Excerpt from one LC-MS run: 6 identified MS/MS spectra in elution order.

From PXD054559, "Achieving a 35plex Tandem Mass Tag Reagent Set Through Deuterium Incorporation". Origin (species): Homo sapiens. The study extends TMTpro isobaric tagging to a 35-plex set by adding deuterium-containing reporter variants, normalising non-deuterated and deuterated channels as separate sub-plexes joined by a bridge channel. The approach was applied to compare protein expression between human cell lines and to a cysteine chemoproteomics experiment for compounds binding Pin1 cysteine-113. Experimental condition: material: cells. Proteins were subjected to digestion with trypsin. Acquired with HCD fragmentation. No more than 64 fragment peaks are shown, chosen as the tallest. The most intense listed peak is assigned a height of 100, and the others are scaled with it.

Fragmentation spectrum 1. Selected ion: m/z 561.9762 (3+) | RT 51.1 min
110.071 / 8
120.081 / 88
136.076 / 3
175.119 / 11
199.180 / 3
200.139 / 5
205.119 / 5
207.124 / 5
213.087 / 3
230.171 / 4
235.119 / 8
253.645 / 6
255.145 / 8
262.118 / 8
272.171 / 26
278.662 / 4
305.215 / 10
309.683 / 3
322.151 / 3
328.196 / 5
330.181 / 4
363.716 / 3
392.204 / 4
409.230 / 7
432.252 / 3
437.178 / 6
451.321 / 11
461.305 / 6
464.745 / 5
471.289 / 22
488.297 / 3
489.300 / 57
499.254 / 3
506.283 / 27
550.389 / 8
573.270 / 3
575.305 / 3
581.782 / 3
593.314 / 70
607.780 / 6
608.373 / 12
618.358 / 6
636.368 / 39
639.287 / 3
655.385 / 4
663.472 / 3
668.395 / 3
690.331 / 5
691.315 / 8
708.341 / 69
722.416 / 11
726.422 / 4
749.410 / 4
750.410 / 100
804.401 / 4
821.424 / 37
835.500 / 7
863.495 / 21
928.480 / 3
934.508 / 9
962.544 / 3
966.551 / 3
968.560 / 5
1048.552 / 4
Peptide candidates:
* (tmtpro)-PSFNLLDSPHPR, probability 99%
Calculated mass: 1682.9065 Da | Precursor mass error: +0.2 ppm | Bonds covered: 10 of 11 | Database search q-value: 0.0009 | Protein: Phosphorylase b kinase regulatory subunit alpha, skeletal muscle isoform (PHKA1, P46020) | Protein positions: 728-739
Interpreted peaks:
110.071 / 8 = imm. H
120.081 / 88 = imm. F
136.076 / 3 = unknown
175.119 / 11 = y1
199.180 / 3 = unknown
200.139 / 5 = unknown
205.119 / 5 = y3^2+
207.124 / 5 = int. PH-CO
213.087 / 3 = unknown
230.171 / 4 = unknown
235.119 / 8 = int. PH
253.645 / 6 = y4^2+
255.145 / 8 = y2-NH3
262.118 / 8 = int. FN
272.171 / 26 = y2
278.662 / 4 = unknown
305.215 / 10 = tag ion
309.683 / 3 = unknown
322.151 / 3 = int. SPH
328.196 / 5 = unknown
330.181 / 4 = unknown
363.716 / 3 = unknown
392.204 / 4 = y3-NH3
409.230 / 7 = y3
432.252 / 3 = unknown
437.178 / 6 = int. DSPH
451.321 / 11 = unknown
461.305 / 6 = a2
464.745 / 5 = unknown
471.289 / 22 = b2-H2O
488.297 / 3 = unknown
489.300 / 57 = b2
499.254 / 3 = unknown
506.283 / 27 = y4
550.389 / 8 = unknown
573.270 / 3 = unknown
575.305 / 3 = y5-H2O
581.782 / 3 = unknown
593.314 / 70 = y5
607.780 / 6 = unknown
608.373 / 12 = a3
618.358 / 6 = b3-H2O
636.368 / 39 = b3
639.287 / 3 = unknown
655.385 / 4 = unknown
663.472 / 3 = unknown
668.395 / 3 = unknown
690.331 / 5 = y6-H2O
691.315 / 8 = y6-NH3
708.341 / 69 = y6
722.416 / 11 = a4
726.422 / 4 = unknown
749.410 / 4 = unknown
750.410 / 100 = b4
804.401 / 4 = y7-NH3
821.424 / 37 = y7
835.500 / 7 = a5
863.495 / 21 = b5
928.480 / 3 = unknown
934.508 / 9 = y8
962.544 / 3 = unknown
966.551 / 3 = unknown
968.560 / 5 = unknown
1048.552 / 4 = y9

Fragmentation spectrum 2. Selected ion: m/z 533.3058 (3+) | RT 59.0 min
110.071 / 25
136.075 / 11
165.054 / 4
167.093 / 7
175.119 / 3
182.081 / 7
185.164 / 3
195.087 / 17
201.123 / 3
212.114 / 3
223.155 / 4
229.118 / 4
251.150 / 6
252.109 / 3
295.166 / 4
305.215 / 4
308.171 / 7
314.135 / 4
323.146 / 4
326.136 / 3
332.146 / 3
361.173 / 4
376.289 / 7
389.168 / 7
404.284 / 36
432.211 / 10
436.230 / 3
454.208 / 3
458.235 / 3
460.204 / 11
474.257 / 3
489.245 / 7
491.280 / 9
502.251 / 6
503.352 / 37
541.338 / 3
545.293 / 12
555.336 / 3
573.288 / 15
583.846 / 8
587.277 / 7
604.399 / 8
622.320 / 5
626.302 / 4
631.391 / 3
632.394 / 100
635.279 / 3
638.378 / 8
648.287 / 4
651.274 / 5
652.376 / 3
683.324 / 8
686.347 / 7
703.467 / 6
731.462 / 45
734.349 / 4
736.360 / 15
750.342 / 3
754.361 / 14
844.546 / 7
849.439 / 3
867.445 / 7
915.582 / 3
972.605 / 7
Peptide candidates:
* (tmtpro)-VVEVLAGHGHLY, probability 99%
Calculated mass: 1596.8949 Da | Precursor mass error: +0.4 ppm | Bonds covered: 11 of 11 | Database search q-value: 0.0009 | Protein: Fatty acid synthase (FASN, P49327) | Protein positions: 1242-1253
Interpreted peaks:
110.071 / 25 = imm. H
136.075 / 11 = imm. Y
165.054 / 4 = unknown
167.093 / 7 = int. GH-CO
175.119 / 3 = unknown
182.081 / 7 = y1
185.164 / 3 = unknown
195.087 / 17 = int. GH
201.123 / 3 = int. VE-CO
212.114 / 3 = unknown
223.155 / 4 = int. HL-CO
229.118 / 4 = int. VE
251.150 / 6 = int. HL
252.109 / 3 = int. GHG
295.166 / 4 = y2
305.215 / 4 = tag ion
308.171 / 7 = int. GHL
314.135 / 4 = unknown
323.146 / 4 = int. AGHG
326.136 / 3 = unknown
332.146 / 3 = int. HGH
361.173 / 4 = unknown
376.289 / 7 = a1
389.168 / 7 = int. GHGH
404.284 / 36 = b1
432.211 / 10 = unknown
436.230 / 3 = unknown
454.208 / 3 = unknown
458.235 / 3 = unknown
460.204 / 11 = unknown
474.257 / 3 = unknown
489.245 / 7 = y4
491.280 / 9 = unknown
502.251 / 6 = unknown
503.352 / 37 = b2
541.338 / 3 = unknown
545.293 / 12 = unknown
555.336 / 3 = b8^2+
573.288 / 15 = unknown
583.846 / 8 = b9^2+
587.277 / 7 = unknown
604.399 / 8 = a3
622.320 / 5 = unknown
626.302 / 4 = y5
631.391 / 3 = unknown
632.394 / 100 = b3
635.279 / 3 = unknown
638.378 / 8 = unknown
648.287 / 4 = unknown
651.274 / 5 = unknown
652.376 / 3 = b10^2+
683.324 / 8 = y6
686.347 / 7 = unknown
703.467 / 6 = a4
731.462 / 45 = b4
734.349 / 4 = unknown
736.360 / 15 = unknown
750.342 / 3 = unknown
754.361 / 14 = y7
844.546 / 7 = b5
849.439 / 3 = unknown
867.445 / 7 = y8
915.582 / 3 = b6
972.605 / 7 = b7

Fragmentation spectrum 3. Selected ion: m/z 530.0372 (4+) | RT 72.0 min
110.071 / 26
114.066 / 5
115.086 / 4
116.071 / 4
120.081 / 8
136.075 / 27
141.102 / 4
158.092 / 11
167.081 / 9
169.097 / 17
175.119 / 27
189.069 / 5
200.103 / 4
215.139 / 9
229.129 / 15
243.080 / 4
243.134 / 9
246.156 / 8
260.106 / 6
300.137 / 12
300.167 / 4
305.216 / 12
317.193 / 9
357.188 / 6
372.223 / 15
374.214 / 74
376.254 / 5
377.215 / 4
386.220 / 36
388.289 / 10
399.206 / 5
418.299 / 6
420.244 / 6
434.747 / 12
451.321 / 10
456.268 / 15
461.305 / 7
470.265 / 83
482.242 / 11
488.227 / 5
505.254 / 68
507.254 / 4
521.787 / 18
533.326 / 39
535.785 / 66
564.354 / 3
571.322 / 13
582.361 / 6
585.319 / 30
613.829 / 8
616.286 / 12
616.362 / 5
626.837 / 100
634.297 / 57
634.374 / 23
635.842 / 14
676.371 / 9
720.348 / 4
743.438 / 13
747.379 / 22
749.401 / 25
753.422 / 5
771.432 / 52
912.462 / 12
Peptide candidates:
* (tmtpro)-LDTHPAMVTVLEMGAAR as its M+1 isotope, probability 99%
Calculated mass: 2115.1141 Da | Bonds covered: 16 of 16 | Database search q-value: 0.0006 | Protein: Heat shock protein 75 kDa, mitochondrial (TRAP1, Q12931) | Protein positions: 603-619
Interpreted peaks:
110.071 / 26 = imm. H
114.066 / 5 = unknown
115.086 / 4 = unknown
116.071 / 4 = unknown
120.081 / 8 = unknown
136.075 / 27 = unknown
141.102 / 4 = int. PA-CO
158.092 / 11 = y1-NH3
167.081 / 9 = unknown
169.097 / 17 = int. PA
175.119 / 27 = y1
189.069 / 5 = int. MG
200.103 / 4 = int. GAA
215.139 / 9 = int. LE-CO
229.129 / 15 = y2-NH3
243.080 / 4 = unknown
243.134 / 9 = int. LE
246.156 / 8 = y2
260.106 / 6 = int. MGA
300.137 / 12 = int. PAM
300.167 / 4 = y3-NH3
305.216 / 12 = tag ion
317.193 / 9 = y3
357.188 / 6 = y4-NH3
372.223 / 15 = unknown
374.214 / 74 = y4
376.254 / 5 = unknown
377.215 / 4 = b4-H2O^2+
386.220 / 36 = b4^2+
388.289 / 10 = unknown
399.206 / 5 = int. PAMV
418.299 / 6 = b1
420.244 / 6 = unknown
434.747 / 12 = b5^2+
451.321 / 10 = unknown
456.268 / 15 = unknown
461.305 / 7 = unknown
470.265 / 83 = b6^2+
482.242 / 11 = unknown
488.227 / 5 = y5-NH3
505.254 / 68 = y5
507.254 / 4 = unknown
521.787 / 18 = unknown
533.326 / 39 = b2
535.785 / 66 = b7^2+
564.354 / 3 = unknown
571.322 / 13 = unknown
582.361 / 6 = unknown
585.319 / 30 = b8^2+
613.829 / 8 = unknown
616.286 / 12 = y6-H2O
616.362 / 5 = b3-H2O
626.837 / 100 = b9-H2O^2+
634.297 / 57 = y6
634.374 / 23 = b3
635.842 / 14 = b9^2+
676.371 / 9 = b10-H2O^2+
720.348 / 4 = unknown
743.438 / 13 = a4
747.379 / 22 = y7
749.401 / 25 = unknown
753.422 / 5 = b4-H2O
771.432 / 52 = b4
912.462 / 12 = unknown

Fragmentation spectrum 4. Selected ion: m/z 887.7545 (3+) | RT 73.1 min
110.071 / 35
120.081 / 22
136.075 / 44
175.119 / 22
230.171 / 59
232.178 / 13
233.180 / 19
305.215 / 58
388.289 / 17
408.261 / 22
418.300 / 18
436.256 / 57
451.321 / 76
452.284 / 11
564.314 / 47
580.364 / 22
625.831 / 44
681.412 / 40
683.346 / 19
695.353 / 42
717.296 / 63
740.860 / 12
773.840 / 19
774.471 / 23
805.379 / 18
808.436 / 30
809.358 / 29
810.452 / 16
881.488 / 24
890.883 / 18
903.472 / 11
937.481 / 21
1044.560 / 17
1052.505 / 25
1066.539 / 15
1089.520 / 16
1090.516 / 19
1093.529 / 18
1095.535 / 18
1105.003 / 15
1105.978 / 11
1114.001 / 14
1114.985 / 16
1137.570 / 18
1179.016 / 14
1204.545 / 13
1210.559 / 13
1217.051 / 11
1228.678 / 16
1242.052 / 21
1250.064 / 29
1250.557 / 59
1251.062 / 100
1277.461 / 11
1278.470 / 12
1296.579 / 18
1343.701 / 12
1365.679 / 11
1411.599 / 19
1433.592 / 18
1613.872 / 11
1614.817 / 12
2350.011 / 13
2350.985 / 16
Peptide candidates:
* (tmtpro)-MQMLEDEDDLAYAETEK(tmtpro), carrying a sodium ion in place of a proton (+21.982 Da) at an undetermined site, probability 90%
Protein: Cytoplasmic dynein 1 heavy chain 1 (DYNC1H1, Q14204) | Protein positions: 4346-4362
Interpreted peaks:
110.071 / 35 = unknown
120.081 / 22 = unknown
136.075 / 44 = imm. Y
175.119 / 22 = unknown
230.171 / 59 = unknown
232.178 / 13 = unknown
233.180 / 19 = unknown
305.215 / 58 = tag ion
388.289 / 17 = unknown
408.261 / 22 = a1
418.300 / 18 = unknown
436.256 / 57 = b1
451.321 / 76 = y1
452.284 / 11 = unknown
564.314 / 47 = b2
580.364 / 22 = y2
625.831 / 44 = unknown
681.412 / 40 = y3
683.346 / 19 = y9^2+
695.353 / 42 = b3
717.296 / 63 = unknown
740.860 / 12 = y10^2+
773.840 / 19 = unknown
774.471 / 23 = unknown
805.379 / 18 = y11^2+
808.436 / 30 = b4
809.358 / 29 = unknown
810.452 / 16 = y4
881.488 / 24 = y5
890.883 / 18 = unknown
903.472 / 11 = unknown
937.481 / 21 = b5
1044.560 / 17 = y6
1052.505 / 25 = b6
1066.539 / 15 = unknown
1089.520 / 16 = unknown
1090.516 / 19 = unknown
1093.529 / 18 = unknown
1095.535 / 18 = unknown
1105.003 / 15 = y16-NH3^2+
1105.978 / 11 = unknown
1114.001 / 14 = unknown
1114.985 / 16 = unknown
1137.570 / 18 = unknown
1179.016 / 14 = unknown
1204.545 / 13 = unknown
1210.559 / 13 = unknown
1217.051 / 11 = unknown
1228.678 / 16 = y8
1242.052 / 21 = unknown
1250.064 / 29 = unknown
1250.557 / 59 = unknown
1251.062 / 100 = unknown
1277.461 / 11 = unknown
1278.470 / 12 = unknown
1296.579 / 18 = b8
1343.701 / 12 = unknown
1365.679 / 11 = y9
1411.599 / 19 = unknown
1433.592 / 18 = b9
1613.872 / 11 = unknown
1614.817 / 12 = unknown
2350.011 / 13 = unknown
2350.985 / 16 = unknown

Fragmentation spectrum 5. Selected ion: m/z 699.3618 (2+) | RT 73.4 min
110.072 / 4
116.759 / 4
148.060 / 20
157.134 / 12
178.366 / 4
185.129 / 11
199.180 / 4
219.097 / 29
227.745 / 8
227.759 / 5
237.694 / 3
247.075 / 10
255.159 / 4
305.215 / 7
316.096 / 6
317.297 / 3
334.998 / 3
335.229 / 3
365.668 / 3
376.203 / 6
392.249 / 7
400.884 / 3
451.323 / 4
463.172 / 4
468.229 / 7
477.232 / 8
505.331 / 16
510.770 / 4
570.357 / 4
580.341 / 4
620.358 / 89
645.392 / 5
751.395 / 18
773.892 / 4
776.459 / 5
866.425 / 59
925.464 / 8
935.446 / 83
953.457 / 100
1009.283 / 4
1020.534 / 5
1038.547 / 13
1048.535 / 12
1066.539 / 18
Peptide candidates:
* (tmtpro)-SLDMDSIIAE, probability 99%
Calculated mass: 1396.7080 Da | Precursor mass error: +0.7 ppm | Bonds covered: 9 of 9 | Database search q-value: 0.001 | Protein: Keratin, type II cytoskeletal 8 (KRT8, P05787) | Protein positions: 253-262
Interpreted peaks:
110.072 / 4 = unknown
116.759 / 4 = unknown
148.060 / 20 = y1
157.134 / 12 = int. IA-CO
178.366 / 4 = unknown
185.129 / 11 = int. IA
199.180 / 4 = unknown
219.097 / 29 = y2
227.745 / 8 = unknown
227.759 / 5 = unknown
237.694 / 3 = unknown
247.075 / 10 = int. DM
255.159 / 4 = unknown
305.215 / 7 = tag ion
316.096 / 6 = unknown
317.297 / 3 = unknown
334.998 / 3 = unknown
335.229 / 3 = unknown
365.668 / 3 = unknown
376.203 / 6 = unknown
392.249 / 7 = b1
400.884 / 3 = unknown
451.323 / 4 = unknown
463.172 / 4 = unknown
468.229 / 7 = unknown
477.232 / 8 = unknown
505.331 / 16 = b2
510.770 / 4 = unknown
570.357 / 4 = unknown
580.341 / 4 = unknown
620.358 / 89 = b3
645.392 / 5 = unknown
751.395 / 18 = b4
773.892 / 4 = unknown
776.459 / 5 = unknown
866.425 / 59 = b5
925.464 / 8 = a6
935.446 / 83 = b6-H2O
953.457 / 100 = b6
1009.283 / 4 = unknown
1020.534 / 5 = unknown
1038.547 / 13 = a7
1048.535 / 12 = b7-H2O
1066.539 / 18 = b7

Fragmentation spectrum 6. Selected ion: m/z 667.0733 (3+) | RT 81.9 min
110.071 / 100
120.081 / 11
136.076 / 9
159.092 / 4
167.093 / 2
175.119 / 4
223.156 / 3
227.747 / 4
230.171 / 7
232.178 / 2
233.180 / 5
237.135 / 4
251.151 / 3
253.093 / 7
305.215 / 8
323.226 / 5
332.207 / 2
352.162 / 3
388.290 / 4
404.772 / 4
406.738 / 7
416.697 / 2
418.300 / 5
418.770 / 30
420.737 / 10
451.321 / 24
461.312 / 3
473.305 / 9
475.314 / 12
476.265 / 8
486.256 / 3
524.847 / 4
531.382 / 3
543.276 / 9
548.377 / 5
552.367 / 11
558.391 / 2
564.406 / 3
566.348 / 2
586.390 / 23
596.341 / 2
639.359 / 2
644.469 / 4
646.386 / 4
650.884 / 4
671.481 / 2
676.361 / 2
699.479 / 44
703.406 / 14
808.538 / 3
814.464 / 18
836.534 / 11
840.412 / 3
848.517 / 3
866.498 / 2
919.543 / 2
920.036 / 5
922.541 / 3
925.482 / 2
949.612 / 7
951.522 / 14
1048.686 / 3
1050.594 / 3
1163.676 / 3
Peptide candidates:
* (tmtpro)-PALLHLVHDFTK(tmtpro), probability 99%
Calculated mass: 1998.1912 Da | Precursor mass error: +3.5 ppm | Bonds covered: 10 of 11 | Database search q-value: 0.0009 | Protein: Solute carrier family 12 member 2 (SLC12A2, P55011) | Protein positions: 802-813
Interpreted peaks:
110.071 / 100 = imm. H
120.081 / 11 = imm. F
136.076 / 9 = unknown
159.092 / 4 = unknown
167.093 / 2 = unknown
175.119 / 4 = unknown
223.156 / 3 = int. LH-CO
227.747 / 4 = unknown
230.171 / 7 = unknown
232.178 / 2 = unknown
233.180 / 5 = unknown
237.135 / 4 = int. VH
251.151 / 3 = int. LH
253.093 / 7 = int. HD
305.215 / 8 = tag ion
323.226 / 5 = unknown
332.207 / 2 = unknown
352.162 / 3 = int. VHD
388.290 / 4 = unknown
404.772 / 4 = unknown
406.738 / 7 = unknown
416.697 / 2 = unknown
418.300 / 5 = unknown
418.770 / 30 = b5^2+
420.737 / 10 = unknown
451.321 / 24 = y1
461.312 / 3 = unknown
473.305 / 9 = b2
475.314 / 12 = b6^2+
476.265 / 8 = y5^2+
486.256 / 3 = unknown
524.847 / 4 = b7^2+
531.382 / 3 = unknown
543.276 / 9 = unknown
548.377 / 5 = unknown
552.367 / 11 = y2
558.391 / 2 = a3
564.406 / 3 = unknown
566.348 / 2 = unknown
586.390 / 23 = b3
596.341 / 2 = unknown
639.359 / 2 = unknown
644.469 / 4 = unknown
646.386 / 4 = unknown
650.884 / 4 = b9^2+
671.481 / 2 = a4
676.361 / 2 = unknown
699.479 / 44 = b4
703.406 / 14 = unknown
808.538 / 3 = a5
814.464 / 18 = y4
836.534 / 11 = b5
840.412 / 3 = unknown
848.517 / 3 = unknown
866.498 / 2 = unknown
919.543 / 2 = unknown
920.036 / 5 = unknown
922.541 / 3 = unknown
925.482 / 2 = unknown
949.612 / 7 = b6
951.522 / 14 = y5
1048.686 / 3 = b7
1050.594 / 3 = y6
1163.676 / 3 = y7